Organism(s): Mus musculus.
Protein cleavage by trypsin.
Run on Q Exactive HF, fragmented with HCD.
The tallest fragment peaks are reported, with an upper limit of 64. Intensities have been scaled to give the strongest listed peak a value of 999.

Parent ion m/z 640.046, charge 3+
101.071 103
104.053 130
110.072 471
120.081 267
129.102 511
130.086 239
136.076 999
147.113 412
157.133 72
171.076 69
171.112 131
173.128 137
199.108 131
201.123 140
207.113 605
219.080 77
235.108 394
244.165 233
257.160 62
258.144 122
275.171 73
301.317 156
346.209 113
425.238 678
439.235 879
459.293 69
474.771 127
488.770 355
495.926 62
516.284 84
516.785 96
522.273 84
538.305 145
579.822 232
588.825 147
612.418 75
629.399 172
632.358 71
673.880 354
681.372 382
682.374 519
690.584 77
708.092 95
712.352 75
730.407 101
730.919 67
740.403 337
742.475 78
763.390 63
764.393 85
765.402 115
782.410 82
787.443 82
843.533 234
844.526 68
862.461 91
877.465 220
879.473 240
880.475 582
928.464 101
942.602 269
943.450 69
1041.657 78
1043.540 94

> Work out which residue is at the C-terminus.
K, that is, lysine.

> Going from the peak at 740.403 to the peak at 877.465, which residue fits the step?
The match is histidine (H): gap 137.062, residue mass 137.059.

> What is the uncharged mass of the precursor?
1917.116 Da, obtained as 3 × (m/z − 1.00728).

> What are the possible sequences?
AIRLNDGHVVTLGLLAQK
Assignment confidence: 99%
Alternative assignments: none

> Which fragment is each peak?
{"Q immonium": 101.071, "H immonium": 110.072, "y1-18": 129.102, "y1-17": 130.086, "y1": 147.113, "a2": 157.133, "y2-18": 257.160, "y2-17": 258.144, "y2": 275.171, "y3": 346.209, "b8(2+)": 439.235, "y4": 459.293, "b9(2+)": 488.770, "b10(2+)": 538.305, "b11-18(2+)": 579.822, "b11(2+)": 588.825, "y6": 629.399, "b13(2+)": 673.880, "b7": 740.403, "y7": 742.475, "y8": 843.533, "b8": 877.465, "y9": 942.602, "y10": 1041.657}

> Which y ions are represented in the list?
y1, y2, y3, y4, y6, y7, y8, y9 and y10.

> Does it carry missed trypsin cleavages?
The count is 1, after R3.

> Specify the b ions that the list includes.
b7, b8, b9, b10, b11 and b13.

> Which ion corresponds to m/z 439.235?
m/z 439.235 is assigned as b8(2+), that is, the first 8 residues (AIRLNDGH), charge 2+.